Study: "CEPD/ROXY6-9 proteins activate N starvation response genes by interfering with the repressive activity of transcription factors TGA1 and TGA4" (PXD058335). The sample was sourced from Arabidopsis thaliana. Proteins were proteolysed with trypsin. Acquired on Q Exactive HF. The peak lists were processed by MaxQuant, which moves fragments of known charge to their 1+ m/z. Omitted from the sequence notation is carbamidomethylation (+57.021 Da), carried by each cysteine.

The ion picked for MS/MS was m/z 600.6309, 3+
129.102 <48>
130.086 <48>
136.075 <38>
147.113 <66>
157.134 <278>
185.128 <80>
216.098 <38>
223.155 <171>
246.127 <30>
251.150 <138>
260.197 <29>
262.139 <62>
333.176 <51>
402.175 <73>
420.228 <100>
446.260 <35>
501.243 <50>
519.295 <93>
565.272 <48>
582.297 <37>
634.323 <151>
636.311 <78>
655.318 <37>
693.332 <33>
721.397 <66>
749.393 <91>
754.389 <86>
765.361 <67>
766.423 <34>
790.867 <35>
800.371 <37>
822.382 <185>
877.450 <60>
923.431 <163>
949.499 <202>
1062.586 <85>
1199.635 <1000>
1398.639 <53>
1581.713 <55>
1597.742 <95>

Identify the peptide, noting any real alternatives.
AIQAHDLQTGMDVCIK
Probability correct: 99%
Alternative assignments: nothing close

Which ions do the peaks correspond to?
147.113 = y1, 260.197 = y2, 420.228 = y3, 519.295 = y4, 634.323 = y5, 765.361 = y6, 822.382 = y7, 923.431 = y8, 185.128 = b2, 636.311 = b6, 749.393 = b7, 877.450 = b8, 129.102 = y1-H2O, 130.086 = y1-NH3, 1398.639 = y12-H2O, 1597.742 = y14-H2O, 157.134 = a2, 721.397 = a7

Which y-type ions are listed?
y1, y2, y3, y4, y5, y6, y7 and y8.

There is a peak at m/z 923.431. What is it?
m/z 923.431: y8, the last 8 residues (TGMDVCIK), charge 1+.